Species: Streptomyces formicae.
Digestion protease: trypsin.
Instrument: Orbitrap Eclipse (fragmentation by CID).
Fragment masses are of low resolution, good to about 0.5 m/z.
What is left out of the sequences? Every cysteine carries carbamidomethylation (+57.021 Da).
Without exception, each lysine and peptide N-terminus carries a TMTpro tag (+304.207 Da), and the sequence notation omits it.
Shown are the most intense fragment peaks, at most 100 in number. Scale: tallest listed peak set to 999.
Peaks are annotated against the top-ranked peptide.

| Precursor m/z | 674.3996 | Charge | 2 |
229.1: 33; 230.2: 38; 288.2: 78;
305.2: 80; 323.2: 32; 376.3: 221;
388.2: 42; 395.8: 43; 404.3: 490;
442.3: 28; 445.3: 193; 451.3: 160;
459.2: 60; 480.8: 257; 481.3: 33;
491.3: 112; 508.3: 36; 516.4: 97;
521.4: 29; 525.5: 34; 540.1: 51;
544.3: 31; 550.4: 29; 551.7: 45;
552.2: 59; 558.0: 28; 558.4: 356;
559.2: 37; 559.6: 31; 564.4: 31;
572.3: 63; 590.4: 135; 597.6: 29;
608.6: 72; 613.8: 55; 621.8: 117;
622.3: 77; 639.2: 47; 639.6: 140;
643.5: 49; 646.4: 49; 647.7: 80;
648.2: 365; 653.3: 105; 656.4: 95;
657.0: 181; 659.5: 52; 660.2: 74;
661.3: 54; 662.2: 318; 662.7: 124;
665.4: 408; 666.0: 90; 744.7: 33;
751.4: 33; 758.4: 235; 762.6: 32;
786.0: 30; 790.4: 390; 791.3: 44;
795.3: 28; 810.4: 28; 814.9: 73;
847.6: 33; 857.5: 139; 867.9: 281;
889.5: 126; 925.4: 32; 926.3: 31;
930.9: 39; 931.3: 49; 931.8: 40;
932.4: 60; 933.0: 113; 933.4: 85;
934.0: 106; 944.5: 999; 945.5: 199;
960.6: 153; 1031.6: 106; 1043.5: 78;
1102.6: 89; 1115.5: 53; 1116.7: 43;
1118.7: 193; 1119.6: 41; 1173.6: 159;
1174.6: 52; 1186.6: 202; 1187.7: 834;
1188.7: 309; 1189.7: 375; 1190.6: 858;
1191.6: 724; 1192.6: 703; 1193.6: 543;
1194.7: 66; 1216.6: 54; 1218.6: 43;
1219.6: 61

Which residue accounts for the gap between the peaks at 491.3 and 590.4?
That is a gap of 99.1, so it matches valine (V) (residue mass 99.1).

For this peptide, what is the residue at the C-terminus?
Arginine, i.e. R.

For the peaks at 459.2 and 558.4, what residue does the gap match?
The observed gap, 99.2, agrees with the residue mass of valine (V), 99.1.

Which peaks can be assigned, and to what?
mz,ion
229.1,y2-NH3
376.3,a1
388.2,y4
404.3,b1
442.3,y5-NH3
459.2,y5
491.3,b2
558.4,y6
559.2,y6 M+1
572.3,b3-H2O
590.4,b3
643.5,b4-H2O
665.4,p-H2O 2+
758.4,y8
790.4,b5
791.3,b5 M+1
857.5,y9
889.5,b6
944.5,y10
945.5,y10 M+1
960.6,b7
1031.6,b8
1102.6,b9
1173.6,b10
1174.6,b10 M+1

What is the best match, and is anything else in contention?
VSVAEVAAAAR, probability 99%

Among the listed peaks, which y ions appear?
y4, y5, y6, y8, y9 and y10.